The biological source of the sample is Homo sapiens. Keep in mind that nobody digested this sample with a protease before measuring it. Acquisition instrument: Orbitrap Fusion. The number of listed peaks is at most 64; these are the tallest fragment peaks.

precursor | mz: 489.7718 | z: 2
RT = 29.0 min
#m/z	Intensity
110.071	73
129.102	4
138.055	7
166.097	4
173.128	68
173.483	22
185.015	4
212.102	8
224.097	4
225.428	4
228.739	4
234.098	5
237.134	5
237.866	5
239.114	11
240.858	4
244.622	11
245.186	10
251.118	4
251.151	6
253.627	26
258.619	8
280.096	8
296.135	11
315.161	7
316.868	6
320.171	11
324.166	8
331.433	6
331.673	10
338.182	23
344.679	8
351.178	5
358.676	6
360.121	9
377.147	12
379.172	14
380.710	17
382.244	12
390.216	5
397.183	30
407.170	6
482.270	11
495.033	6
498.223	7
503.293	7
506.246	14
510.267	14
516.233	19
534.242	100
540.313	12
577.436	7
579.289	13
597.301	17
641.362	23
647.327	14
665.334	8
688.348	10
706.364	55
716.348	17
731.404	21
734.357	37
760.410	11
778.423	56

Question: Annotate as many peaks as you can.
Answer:
* 245.186 = y2
* 382.244 = y3
* 540.313 = y5
* 641.362 = y6
* 778.423 = y7
* 338.182 = b3
* 597.301 = b6
* 734.357 = b7
* 760.410 = y7-H2O
* 380.710 = y7-H2O(2+)
* 320.171 = b3-H2O
* 579.289 = b6-H2O
* 716.348 = b7-H2O
* 358.676 = b7-H2O(2+)
* 173.128 = a2
* 706.364 = a7
* 237.134 = int. VH
* 239.114 = int. HT
* 251.151 = int. HL
* 296.135 = int. HTG
* 397.183 = int. HTGT
* 110.071 = immonium H

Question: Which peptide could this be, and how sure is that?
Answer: TVHTGTHLL 0.99

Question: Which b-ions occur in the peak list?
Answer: b3, b6 and b7.